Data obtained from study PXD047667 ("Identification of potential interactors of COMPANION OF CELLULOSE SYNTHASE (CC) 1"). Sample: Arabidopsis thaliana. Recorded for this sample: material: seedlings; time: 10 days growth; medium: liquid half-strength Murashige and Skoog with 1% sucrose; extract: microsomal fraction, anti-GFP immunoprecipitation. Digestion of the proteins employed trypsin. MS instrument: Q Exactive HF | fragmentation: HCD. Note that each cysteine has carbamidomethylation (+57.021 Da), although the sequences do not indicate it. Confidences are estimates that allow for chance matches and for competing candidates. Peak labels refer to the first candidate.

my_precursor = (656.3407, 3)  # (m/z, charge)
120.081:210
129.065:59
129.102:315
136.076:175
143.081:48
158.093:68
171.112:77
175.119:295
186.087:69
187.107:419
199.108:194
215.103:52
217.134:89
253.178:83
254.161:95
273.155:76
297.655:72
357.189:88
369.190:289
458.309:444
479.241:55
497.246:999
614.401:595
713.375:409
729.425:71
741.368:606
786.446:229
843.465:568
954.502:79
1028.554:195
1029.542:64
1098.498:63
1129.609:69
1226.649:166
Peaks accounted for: 175.119 is y1 +R, 458.309 is y4 +GLL, 614.401 is y6 +GV, 729.425 is y7 +D, 786.446 is y8 +G, 843.465 is y9 +G, 1028.554 is y11 +GQ, 1129.609 is y12 +T, 1226.649 is y13 +P, 254.161 is b2 +RP, 369.190 is b3 +D, 497.246 is b4 +Q, 297.655 is b5(2+) +P, 741.368 is b6 +F, 158.093 is y1-NH3, 954.502 is y10-NH3, 479.241 is b4-H2O, 713.375 is a6, 171.112 is internal GL, 186.087 is internal GQ, 199.108 is internal PT, 120.081 is F immonium
Interpretation: RPDQPFPTGQGGDGVGLLR (confidence 0.99)
Calculated mass: 1966.0021 Da
Precursor error: -0.9 ppm
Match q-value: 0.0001
Observed mass: 1966.000 Da
Order not fixed by the main ion series: R1-P2, G9-Q10, G14-V15, G16-L18